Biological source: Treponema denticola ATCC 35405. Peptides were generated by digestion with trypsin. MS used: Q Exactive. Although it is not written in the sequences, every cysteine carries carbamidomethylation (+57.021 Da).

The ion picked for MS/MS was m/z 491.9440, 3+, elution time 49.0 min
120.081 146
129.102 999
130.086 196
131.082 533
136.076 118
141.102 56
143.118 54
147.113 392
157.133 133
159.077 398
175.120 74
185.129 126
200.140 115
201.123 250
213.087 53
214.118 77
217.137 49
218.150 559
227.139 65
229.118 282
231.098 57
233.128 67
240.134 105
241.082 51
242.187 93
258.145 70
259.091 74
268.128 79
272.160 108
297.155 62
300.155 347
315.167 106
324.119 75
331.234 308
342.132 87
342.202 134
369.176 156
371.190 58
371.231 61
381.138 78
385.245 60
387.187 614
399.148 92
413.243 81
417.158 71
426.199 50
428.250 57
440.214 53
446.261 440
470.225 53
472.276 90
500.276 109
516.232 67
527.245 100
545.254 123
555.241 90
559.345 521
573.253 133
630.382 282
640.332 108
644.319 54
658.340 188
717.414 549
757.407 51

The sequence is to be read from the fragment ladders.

The precursor, m/z 491.9440 with charge state 3+, has neutral mass 1472.810 Da.

From a start of water plus a proton (19.018), the y ions read from the C-terminal end:
y1 147.113: +128.095 = K
y2 218.150: +71.037 = A
y3 331.234: +113.084 = L/I
y4 446.261: +115.027 = D
y5 559.345: +113.084 = L/I
y6 630.382: +71.037 = A
y7 717.414: +87.032 = S
Going from the last y ion to the whole peptide (MH+): 756.40 = an unread stretch

The b series goes from the N-terminus, and its starting value is a proton (1.007):
b2 242.187: +241.180 = a gap (could be K + L/I, in either order)
b3 371.231: +129.044 = E
b4 500.276: +129.045 = E
b6 658.340: +158.064 = a gap (could be A + S, or G + T, in either order)
b7 757.407: +99.067 = V

Sequence with mass gaps: {241.180}EE{158.064}VSALDLAK. Leu and Ile weigh the same, so both are written L.

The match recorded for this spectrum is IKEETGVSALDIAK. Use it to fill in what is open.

241.180 Da is IK, whose residues add up to 241.179.
158.064 Da is TG, whose residues add up to 158.069.
The peptide's calculated mass is 1472.809 Da.

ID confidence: 99%
Ions assigned: 147.113 [y1 +K] | 218.150 [y2 +A] | 331.234 [y3 +I] | 446.261 [y4 +D] | 559.345 [y5 +L] | 630.382 [y6 +A] | 717.414 [y7 +S] | 242.187 [b2 +IK] | 371.231 [b3 +E] | 500.276 [b4 +E] | 658.340 [b6 +TG] | 757.407 [b7 +V] | 129.102 [y1-H2O] | 130.086 [y1-NH3] | 200.140 [y2-H2O] | 201.123 [y2-NH3] | 428.250 [y4-H2O] | 640.332 [b6-H2O] | 472.276 [a4] | 240.134 [int TGV-H2O] | 258.145 [int TGV] | 272.160 [int SAL] | 300.155 [int ALD] | 315.167 [int GVSA] | 342.202 [int LDI] | 369.176 [int KEE-H2O] | 387.187 [int KEE]